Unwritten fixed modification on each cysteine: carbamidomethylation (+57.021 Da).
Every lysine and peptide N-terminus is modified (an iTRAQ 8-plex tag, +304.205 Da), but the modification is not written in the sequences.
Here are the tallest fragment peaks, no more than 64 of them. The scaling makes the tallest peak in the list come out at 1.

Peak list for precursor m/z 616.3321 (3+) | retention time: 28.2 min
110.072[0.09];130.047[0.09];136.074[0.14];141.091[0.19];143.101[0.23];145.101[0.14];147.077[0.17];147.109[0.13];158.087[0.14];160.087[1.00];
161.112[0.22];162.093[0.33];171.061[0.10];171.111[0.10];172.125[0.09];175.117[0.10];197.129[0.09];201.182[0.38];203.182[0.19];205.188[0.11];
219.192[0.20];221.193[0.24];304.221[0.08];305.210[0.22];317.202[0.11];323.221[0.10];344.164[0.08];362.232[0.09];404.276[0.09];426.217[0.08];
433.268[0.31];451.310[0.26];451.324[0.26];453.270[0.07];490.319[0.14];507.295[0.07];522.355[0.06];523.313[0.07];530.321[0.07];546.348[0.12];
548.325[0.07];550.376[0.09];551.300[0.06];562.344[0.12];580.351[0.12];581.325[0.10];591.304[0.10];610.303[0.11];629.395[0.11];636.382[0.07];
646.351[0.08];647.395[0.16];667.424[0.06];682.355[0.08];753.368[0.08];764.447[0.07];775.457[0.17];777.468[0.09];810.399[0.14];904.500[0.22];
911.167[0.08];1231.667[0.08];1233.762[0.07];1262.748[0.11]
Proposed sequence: QLTQEMMTEK
Confidence: 0.99
Modifications: only the fixed ones
Monoisotopic mass: 1845.9790 Da
Precursor error: -2.4 ppm
Explained intensity: 20%
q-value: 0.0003
Protein: Kinectin 1 (Ktn1, F8VQC7)
Protein's organism: Mus musculus
Neutral mass: 1845.974 Da
Peak labels:
110.072[0.09] unassigned;130.047[0.09] unassigned;136.074[0.14] unassigned;141.091[0.19] unassigned;143.101[0.23] unassigned;145.101[0.14] unassigned;147.077[0.17] unassigned;147.109[0.13] unassigned;158.087[0.14] unassigned;160.087[1.00] unassigned;
161.112[0.22] unassigned;162.093[0.33] unassigned;171.061[0.10] unassigned;171.111[0.10] unassigned;172.125[0.09] unassigned;175.117[0.10] unassigned;197.129[0.09] unassigned;201.182[0.38] unassigned;203.182[0.19] unassigned;205.188[0.11] unassigned;
219.192[0.20] unassigned;221.193[0.24] unassigned;304.221[0.08] unassigned;305.210[0.22] cleaved tag;317.202[0.11] unassigned;323.221[0.10] unassigned;344.164[0.08] unassigned;362.232[0.09] unassigned;404.276[0.09] unassigned;426.217[0.08] unassigned;
433.268[0.31] b1;451.310[0.26] unassigned;451.324[0.26] y1;453.270[0.07] unassigned;490.319[0.14] unassigned;507.295[0.07] unassigned;522.355[0.06] unassigned;523.313[0.07] unassigned;530.321[0.07] unassigned;546.348[0.12] b2;
548.325[0.07] unassigned;550.376[0.09] unassigned;551.300[0.06] unassigned;562.344[0.12] y2-18;580.351[0.12] y2;581.325[0.10] unassigned;591.304[0.10] unassigned;610.303[0.11] unassigned;629.395[0.11] b3-18;636.382[0.07] unassigned;
646.351[0.08] unassigned;647.395[0.16] b3;667.424[0.06] unassigned;682.355[0.08] unassigned;753.368[0.08] unassigned;764.447[0.07] unassigned;775.457[0.17] b4;777.468[0.09] unassigned;810.399[0.14] unassigned;904.500[0.22] b5;
911.167[0.08] unassigned;1231.667[0.08] unassigned;1233.762[0.07] unassigned;1262.748[0.11] unassigned

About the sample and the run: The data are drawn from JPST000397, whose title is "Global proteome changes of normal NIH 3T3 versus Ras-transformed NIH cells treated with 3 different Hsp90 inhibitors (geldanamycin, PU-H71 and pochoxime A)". The sample is from Mus musculus. Experimental condition: material: cultured fibroblast cells; time: 24 h treatment; medium: DMEM with 10% fetal bovine serum; mixed in run: normal NIH-3T3 and Ras-transformed NIH-3T3 cells treated with vehicle (DMSO), geldanamycin, PU-H71 or pochoxime A. Protein digestion was performed with trypsin. MS instrument: TripleTOF 5600.